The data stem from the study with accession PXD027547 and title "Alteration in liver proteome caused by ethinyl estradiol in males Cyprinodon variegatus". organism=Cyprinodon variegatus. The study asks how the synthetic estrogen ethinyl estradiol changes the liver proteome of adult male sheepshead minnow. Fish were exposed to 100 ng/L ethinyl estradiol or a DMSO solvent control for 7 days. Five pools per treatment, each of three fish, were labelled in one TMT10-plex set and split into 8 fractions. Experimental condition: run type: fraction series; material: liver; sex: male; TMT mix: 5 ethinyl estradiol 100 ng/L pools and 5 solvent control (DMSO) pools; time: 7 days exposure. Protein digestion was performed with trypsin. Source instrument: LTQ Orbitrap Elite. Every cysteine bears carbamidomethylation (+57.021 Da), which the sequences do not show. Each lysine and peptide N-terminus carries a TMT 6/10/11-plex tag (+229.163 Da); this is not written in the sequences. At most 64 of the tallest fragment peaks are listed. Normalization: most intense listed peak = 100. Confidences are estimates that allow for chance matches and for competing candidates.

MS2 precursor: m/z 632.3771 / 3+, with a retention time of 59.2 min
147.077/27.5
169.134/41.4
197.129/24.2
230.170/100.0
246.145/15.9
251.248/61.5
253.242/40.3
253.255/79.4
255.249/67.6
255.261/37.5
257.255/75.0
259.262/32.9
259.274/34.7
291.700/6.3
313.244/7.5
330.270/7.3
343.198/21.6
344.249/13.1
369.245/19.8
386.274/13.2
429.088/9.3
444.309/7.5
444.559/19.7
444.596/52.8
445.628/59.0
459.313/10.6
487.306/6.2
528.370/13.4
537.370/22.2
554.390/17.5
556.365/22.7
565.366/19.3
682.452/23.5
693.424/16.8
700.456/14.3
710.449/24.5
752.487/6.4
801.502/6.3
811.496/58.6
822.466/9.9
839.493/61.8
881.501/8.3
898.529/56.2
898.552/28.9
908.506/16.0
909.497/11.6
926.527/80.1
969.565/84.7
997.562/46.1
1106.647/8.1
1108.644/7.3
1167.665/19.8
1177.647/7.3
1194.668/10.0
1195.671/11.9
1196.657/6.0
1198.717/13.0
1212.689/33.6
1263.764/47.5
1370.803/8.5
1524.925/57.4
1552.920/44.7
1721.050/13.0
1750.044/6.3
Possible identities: {"RPVQESAPTKPVQ": "confident"}
Chemical formula: C78[13C]8H145N21[15N]2O24 | Theoretical neutral mass: 1894.1042 Da | Mass error: +2.8 ppm | Protein's organism: Cyprinodon variegatus | Observed mass: 1894.109 Da | Specificity: one end was not made by the enzyme | Order not fixed by the main ion series: P2-V3
Interpreted peaks:
147.077/27.5 y1
169.134/41.4 unknown
197.129/24.2 unknown
230.170/100.0 whole tag
246.145/15.9 y2
251.248/61.5 unknown
253.242/40.3 unknown
253.255/79.4 unknown
255.249/67.6 unknown
255.261/37.5 unknown
257.255/75.0 unknown
259.262/32.9 unknown
259.274/34.7 unknown
291.700/6.3 b3++
313.244/7.5 unknown
330.270/7.3 unknown
343.198/21.6 y3
344.249/13.1 unknown
369.245/19.8 unknown
386.274/13.2 b1
429.088/9.3 unknown
444.309/7.5 unknown
444.559/19.7 unknown
444.596/52.8 unknown
445.628/59.0 unknown
459.313/10.6 unknown
487.306/6.2 unknown
528.370/13.4 unknown
537.370/22.2 unknown
554.390/17.5 int. KPV
556.365/22.7 int. PTK
565.366/19.3 b3-NH3
682.452/23.5 a4
693.424/16.8 b4-NH3
700.456/14.3 y4
710.449/24.5 b4
752.487/6.4 int. PTKPV
801.502/6.3 y5
811.496/58.6 a5
822.466/9.9 b5-NH3
839.493/61.8 b5
881.501/8.3 unknown
898.529/56.2 a6
898.552/28.9 y6
908.506/16.0 unknown
909.497/11.6 b6-NH3
926.527/80.1 b6
969.565/84.7 a7
997.562/46.1 b7
1106.647/8.1 unknown
1108.644/7.3 unknown
1167.665/19.8 y9-H2O
1177.647/7.3 b9-H2O
1194.668/10.0 unknown
1195.671/11.9 b9
1196.657/6.0 unknown
1198.717/13.0 unknown
1212.689/33.6 unknown
1263.764/47.5 unknown
1370.803/8.5 unknown
1524.925/57.4 a10
1552.920/44.7 b10
1721.050/13.0 unknown
1750.044/6.3 unknown